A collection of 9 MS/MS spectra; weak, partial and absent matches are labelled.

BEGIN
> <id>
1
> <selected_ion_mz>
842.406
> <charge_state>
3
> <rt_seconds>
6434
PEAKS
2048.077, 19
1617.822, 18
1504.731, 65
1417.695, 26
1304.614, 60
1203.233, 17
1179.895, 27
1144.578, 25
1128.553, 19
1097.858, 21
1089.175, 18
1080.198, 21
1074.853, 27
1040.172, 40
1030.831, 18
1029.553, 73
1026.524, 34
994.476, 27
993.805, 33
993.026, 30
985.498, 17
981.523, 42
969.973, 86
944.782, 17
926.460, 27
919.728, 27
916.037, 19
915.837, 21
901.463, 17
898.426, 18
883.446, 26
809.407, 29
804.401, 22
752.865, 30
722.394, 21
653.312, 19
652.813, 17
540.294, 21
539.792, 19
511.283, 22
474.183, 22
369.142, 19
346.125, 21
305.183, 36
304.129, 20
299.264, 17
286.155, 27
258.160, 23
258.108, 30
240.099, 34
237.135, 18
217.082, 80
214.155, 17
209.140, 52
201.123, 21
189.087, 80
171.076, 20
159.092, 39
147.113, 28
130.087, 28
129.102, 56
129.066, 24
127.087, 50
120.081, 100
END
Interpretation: SEEQLSSFISIC(cam)DGYYRLMVK
Match probability: 99%
Competing matches: -
Mods: carbamidomethylation on C12
Bonds covered: 12 of 20
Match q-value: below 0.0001
From protein: non-specific protein-tyrosine kinase (LOC113495033, A0A7E5VM51)
Position in protein: 280-300
Fragment matches:
- 120.081: immonium F
- 129.102: y1-H2O
- 130.087: y1-NH3
- 147.113: y1
- 189.087: a2
- 201.123: internal LS
- 217.082: b2
- 240.099: internal EQ-H2O
- 258.108: internal EQ
- 346.125: b3
- 474.183: b4
- 652.813: y10^2+
- 653.312: y10^2+ isotope
- 752.865: y12^2+
- 809.407: y13^2+
- 926.460: y15^2+
- 969.973: y16^2+
- 1026.524: y17^2+
- 1029.553: y8
- 1144.578: y9
- 1304.614: y10
- 1417.695: y11
- 1504.731: y12
- 1617.822: y13

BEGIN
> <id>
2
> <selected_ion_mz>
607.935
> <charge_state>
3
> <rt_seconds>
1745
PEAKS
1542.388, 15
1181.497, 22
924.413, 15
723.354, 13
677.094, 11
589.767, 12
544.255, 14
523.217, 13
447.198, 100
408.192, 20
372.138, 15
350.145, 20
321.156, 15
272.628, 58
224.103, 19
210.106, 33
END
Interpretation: HDPPPPPC(cam)NSTVDC(cam)TK
Match probability: 90%
Competing matches: -
Mods: carbamidomethylation on C8 and carbamidomethylation on C14
Bonds covered: 7 of 15
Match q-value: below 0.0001
From protein: Pre-mRNA-processing factor 39 isoform X1 (LOC113504863, A0A7E5WSK8)
Position in protein: 926-941
Fragment matches:
- 224.103: b4^2+
- 272.628: b5^2+
- 321.156: b6^2+
- 350.145: b3
- 408.192: y3
- 447.198: b4
- 523.217: y4
- 544.255: b5
- 924.413: y8
- 1181.497: y10

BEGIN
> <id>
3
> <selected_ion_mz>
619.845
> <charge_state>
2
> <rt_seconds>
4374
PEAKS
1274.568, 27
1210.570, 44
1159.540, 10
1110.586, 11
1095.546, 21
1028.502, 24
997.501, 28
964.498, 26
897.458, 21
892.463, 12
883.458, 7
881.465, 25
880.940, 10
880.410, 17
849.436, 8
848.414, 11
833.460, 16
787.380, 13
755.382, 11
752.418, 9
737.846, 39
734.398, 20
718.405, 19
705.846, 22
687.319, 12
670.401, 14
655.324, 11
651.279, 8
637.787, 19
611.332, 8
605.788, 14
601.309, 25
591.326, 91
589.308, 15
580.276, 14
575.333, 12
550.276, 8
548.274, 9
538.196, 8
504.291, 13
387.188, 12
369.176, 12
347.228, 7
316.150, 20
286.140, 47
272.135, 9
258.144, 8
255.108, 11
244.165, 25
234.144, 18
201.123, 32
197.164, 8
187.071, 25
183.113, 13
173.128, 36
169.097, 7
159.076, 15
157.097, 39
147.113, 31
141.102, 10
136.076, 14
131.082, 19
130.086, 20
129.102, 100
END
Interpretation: KINMYELLSK
Match probability: 90%
Competing matches: -
Mods: none
Bonds covered: 7 of 9
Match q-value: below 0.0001
From protein: Protein virilizer (LOC113498227, A0A7E5W057)
Position in protein: 853-862
Fragment matches:
- 129.102: y1-H2O
- 130.086: y1-NH3
- 136.076: immonium Y
- 147.113: y1
- 234.144: y2
- 347.228: y3
- 611.332: p-NH3^2+
- 752.418: y6
- 883.458: y7
- 892.463: b7
- 997.501: y8
- 1110.586: y9

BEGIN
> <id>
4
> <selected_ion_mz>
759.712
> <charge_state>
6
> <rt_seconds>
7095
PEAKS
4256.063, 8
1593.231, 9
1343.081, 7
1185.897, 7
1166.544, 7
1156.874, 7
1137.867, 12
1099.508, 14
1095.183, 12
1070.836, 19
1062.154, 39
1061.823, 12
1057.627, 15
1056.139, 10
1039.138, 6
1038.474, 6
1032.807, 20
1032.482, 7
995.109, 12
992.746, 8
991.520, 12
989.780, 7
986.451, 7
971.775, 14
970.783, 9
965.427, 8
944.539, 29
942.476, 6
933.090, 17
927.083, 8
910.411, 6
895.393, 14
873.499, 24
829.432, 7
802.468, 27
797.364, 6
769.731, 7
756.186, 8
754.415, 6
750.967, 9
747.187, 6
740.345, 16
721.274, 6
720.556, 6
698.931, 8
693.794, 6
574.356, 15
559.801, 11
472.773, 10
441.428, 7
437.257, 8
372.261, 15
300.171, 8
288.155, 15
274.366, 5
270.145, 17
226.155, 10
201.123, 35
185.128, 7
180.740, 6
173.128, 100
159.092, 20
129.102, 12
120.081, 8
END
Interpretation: SLSLWLSTLHAHC(cam)VTSDGRDRC(cam)WEDELSAIIAADITTPKK
Match probability: 60%
Competing matches: something else (confidence 40%)
Fragment matches:
- 129.102: y1-H2O
- 159.092: immonium W
- 173.128: a2
- 185.128: internal AI
- 201.123: b2
- 226.155: internal PK
- 270.145: b3-H2O
- 288.155: b3
- 300.171: internal LW
- 372.261: y3
- 437.257: y8^2+
- 472.773: y9^2+
- 574.356: y5
- 802.468: y7
- 873.499: y8
- 944.539: y9
- 1057.627: y10

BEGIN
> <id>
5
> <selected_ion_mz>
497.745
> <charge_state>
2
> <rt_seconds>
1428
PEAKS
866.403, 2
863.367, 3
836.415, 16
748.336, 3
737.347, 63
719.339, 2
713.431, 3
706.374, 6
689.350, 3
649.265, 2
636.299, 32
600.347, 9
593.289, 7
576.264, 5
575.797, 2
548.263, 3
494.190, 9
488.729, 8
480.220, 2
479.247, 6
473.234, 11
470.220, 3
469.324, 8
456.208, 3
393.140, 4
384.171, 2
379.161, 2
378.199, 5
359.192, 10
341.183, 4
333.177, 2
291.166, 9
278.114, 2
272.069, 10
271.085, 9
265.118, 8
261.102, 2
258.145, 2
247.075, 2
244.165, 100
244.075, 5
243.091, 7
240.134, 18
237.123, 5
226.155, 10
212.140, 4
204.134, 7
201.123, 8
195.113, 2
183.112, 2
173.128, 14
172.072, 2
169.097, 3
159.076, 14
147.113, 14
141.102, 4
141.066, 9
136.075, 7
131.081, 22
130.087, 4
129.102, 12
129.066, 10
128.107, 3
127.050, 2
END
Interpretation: GTVTYNDPK
Match probability: 99%
Competing matches: -
Mods: none
Bonds covered: 7 of 8
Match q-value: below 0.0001
From protein: Protein 4.1 homolog isoform X1 (LOC113494423, A0A7E5VJS5)
Position in protein: 2338-2346
Fragment matches:
- 129.102: y1-H2O
- 130.087: y1-NH3
- 131.081: a2
- 136.075: immonium Y
- 141.066: b2-H2O
- 147.113: y1
- 159.076: b2
- 173.128: internal TV-CO
- 183.112: internal TV-H2O
- 201.123: internal TV
- 226.155: y2-H2O
- 237.123: y4^2+
- 240.134: b3-H2O
- 244.165: y2
- 258.145: b3
- 265.118: internal TY
- 278.114: internal YN
- 341.183: b4-H2O
- 359.192: b4
- 379.161: internal TYN
- 393.140: internal YND
- 456.208: y4-NH3
- 473.234: y4
- 494.190: internal TYND
- 636.299: b6
- 719.339: y6-H2O
- 737.347: y6
- 836.415: y7

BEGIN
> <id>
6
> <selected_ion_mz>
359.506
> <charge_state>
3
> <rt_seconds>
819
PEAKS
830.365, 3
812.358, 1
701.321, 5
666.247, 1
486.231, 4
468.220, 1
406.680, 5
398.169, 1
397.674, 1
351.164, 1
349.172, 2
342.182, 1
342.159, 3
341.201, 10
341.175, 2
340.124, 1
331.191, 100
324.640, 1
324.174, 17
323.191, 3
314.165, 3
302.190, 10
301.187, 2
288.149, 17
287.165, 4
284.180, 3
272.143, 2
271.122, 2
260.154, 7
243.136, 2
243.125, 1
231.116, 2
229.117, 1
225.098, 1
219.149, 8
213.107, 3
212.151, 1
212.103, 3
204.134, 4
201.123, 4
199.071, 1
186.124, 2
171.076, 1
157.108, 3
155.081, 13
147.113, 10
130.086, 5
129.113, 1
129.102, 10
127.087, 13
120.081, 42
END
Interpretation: FVESQHSDK
Match probability: 99%
Competing matches: -
Mods: none
Bonds covered: 5 of 8
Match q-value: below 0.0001
From protein: mitogen-activated protein kinase kinase kinase (LOC113497144, A0A7E5VVH1)
Position in protein: 340-348
Fragment matches:
- 120.081: immonium F
- 129.102: y1-H2O
- 130.086: y1-NH3
- 147.113: y1
- 219.149: a2
- 340.124: internal HSD
- 342.159: y6-H2O^2+
- 349.172: y3
- 351.164: y6^2+
- 406.680: y7-H2O^2+
- 468.220: y4-H2O
- 486.231: y4
- 701.321: y6
- 812.358: y7-H2O
- 830.365: y7

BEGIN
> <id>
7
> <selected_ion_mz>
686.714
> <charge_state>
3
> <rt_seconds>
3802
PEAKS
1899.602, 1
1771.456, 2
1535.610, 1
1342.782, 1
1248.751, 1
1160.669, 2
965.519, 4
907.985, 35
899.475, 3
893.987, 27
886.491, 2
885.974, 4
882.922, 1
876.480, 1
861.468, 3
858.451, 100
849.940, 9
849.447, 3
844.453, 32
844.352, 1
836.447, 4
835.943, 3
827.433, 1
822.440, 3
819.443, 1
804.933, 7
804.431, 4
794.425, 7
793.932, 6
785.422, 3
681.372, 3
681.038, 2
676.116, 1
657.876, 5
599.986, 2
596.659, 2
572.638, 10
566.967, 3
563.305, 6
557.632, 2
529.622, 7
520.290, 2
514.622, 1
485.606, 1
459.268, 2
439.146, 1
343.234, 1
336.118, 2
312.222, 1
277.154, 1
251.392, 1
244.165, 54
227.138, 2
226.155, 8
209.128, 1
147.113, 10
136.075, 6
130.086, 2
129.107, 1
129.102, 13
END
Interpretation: LYNRLTRFLHTGNEVPK
Match probability: 90%
Competing matches: -
Mods: none
Bonds covered: 7 of 16
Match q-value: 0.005
From protein: 60 kDa SS-A/Ro ribonucleoprotein homolog (LOC113494479, A0A7E5VK22)
Position in protein: 11-27
Fragment matches:
- 129.102: y1-H2O
- 130.086: y1-NH3
- 136.075: immonium Y
- 147.113: y1
- 226.155: y2-H2O
- 227.138: y2-NH3
- 244.165: y2
- 277.154: b2
- 343.234: y3
- 459.268: b7^2+
- 657.876: b10^2+
- 681.038: p-NH3^3+
- 681.372: p-NH3^3+ isotope
- 785.422: b13-NH3^2+
- 793.932: b13^2+
- 849.447: b14-H2O^2+
- 849.940: b14-NH3^2+
- 858.451: b14^2+
- 899.475: b15-NH3^2+
- 907.985: b15^2+

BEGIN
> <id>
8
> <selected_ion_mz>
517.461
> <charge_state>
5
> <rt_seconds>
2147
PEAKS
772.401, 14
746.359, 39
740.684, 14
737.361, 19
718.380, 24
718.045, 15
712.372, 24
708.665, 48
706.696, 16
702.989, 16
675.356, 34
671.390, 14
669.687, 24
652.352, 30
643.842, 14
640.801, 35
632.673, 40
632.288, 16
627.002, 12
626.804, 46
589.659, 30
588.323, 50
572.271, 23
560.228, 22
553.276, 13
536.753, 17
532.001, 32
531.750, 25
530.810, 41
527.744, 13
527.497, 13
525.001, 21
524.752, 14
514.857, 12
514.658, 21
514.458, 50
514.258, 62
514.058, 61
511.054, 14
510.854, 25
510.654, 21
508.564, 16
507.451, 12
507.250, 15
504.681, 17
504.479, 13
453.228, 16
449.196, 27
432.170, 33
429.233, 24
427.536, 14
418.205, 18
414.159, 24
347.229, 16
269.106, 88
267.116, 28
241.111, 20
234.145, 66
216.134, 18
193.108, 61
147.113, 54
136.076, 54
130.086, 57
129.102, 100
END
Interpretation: HMYQQEVRAHQDTQRSQLLSK
Match probability: 99%
Competing matches: -
Mods: none
Bonds covered: 14 of 20
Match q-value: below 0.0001
From protein: Rho-associated protein kinase let-502 (LOC113493196, A0A7E5VF05)
Position in protein: 674-694
Fragment matches:
- 129.102: y1-H2O
- 130.086: y1-NH3
- 136.076: immonium Y
- 147.113: y1
- 216.134: y2-H2O
- 234.145: y2
- 241.111: a2
- 269.106: b2
- 347.229: y3
- 414.159: b3-H2O
- 427.536: b10^3+
- 432.170: b3
- 508.564: b12^3+
- 514.058: p-NH3^5+
- 514.258: p-NH3^5+ isotope
- 514.458: p-NH3^5+ 2nd isotope
- 514.658: p-NH3^5+ 3rd isotope
- 527.744: b8-H2O^2+
- 530.810: y9^2+
- 536.753: b8^2+
- 560.228: b4
- 572.271: b9^2+
- 588.323: y10^2+
- 589.659: y15^3+
- 632.288: b10-NH3^2+
- 632.673: y16^3+
- 640.801: b10^2+
- 643.842: y11-NH3^2+
- 652.352: y11^2+
- 675.356: y17^3+
- 708.665: b17^3+
- 712.372: y12-NH3^2+
- 718.045: y18^3+
- 718.380: y18^3+ isotope
- 746.359: b18^3+
- 772.401: y19^3+

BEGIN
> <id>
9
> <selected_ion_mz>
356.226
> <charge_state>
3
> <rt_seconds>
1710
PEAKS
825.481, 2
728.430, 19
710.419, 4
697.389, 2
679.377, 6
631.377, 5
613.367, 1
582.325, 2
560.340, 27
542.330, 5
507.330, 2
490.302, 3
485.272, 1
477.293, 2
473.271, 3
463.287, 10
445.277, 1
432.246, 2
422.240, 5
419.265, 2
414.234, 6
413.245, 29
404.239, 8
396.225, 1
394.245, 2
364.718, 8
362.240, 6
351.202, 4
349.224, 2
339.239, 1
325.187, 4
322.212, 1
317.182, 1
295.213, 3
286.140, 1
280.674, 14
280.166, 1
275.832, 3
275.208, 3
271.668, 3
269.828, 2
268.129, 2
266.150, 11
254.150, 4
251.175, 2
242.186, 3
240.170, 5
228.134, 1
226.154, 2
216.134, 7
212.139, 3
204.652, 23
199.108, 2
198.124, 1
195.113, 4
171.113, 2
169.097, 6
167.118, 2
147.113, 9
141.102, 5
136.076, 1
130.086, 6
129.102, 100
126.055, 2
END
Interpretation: KLPKPELNK
Match probability: 55%
Competing matches: KLPPKELNK (confidence 30%); something else (confidence 15%)
These differ by one swap of neighbours.
Fragment matches, assuming the first:
- 129.102: y1-H2O
- 130.086: y1-NH3
- 147.113: y1
- 242.186: b2
- 275.832: y7^3+
- 322.212: b3-NH3
- 339.239: b3
- 364.718: y6^2+
- 404.239: y7-H2O^2+
- 413.245: y7^2+
- 485.272: y4-H2O
- 582.325: y5-H2O
- 679.377: internal PKPELN
- 710.419: y6-H2O
- 728.430: y6
- 825.481: y7

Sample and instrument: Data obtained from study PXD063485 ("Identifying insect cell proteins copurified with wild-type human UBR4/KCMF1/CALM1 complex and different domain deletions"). The sample is from Trichoplusia ni. Conditions of this sample: strain: High Five cells; material: purified recombinant human UBR4/KCMF1/CALM1 complex with copurified insect proteins; extract: HisTrap affinity and size-exclusion purification. Digestion was done with trypsin. MS2 spectra: HCD, acquired on Orbitrap Exploris 480.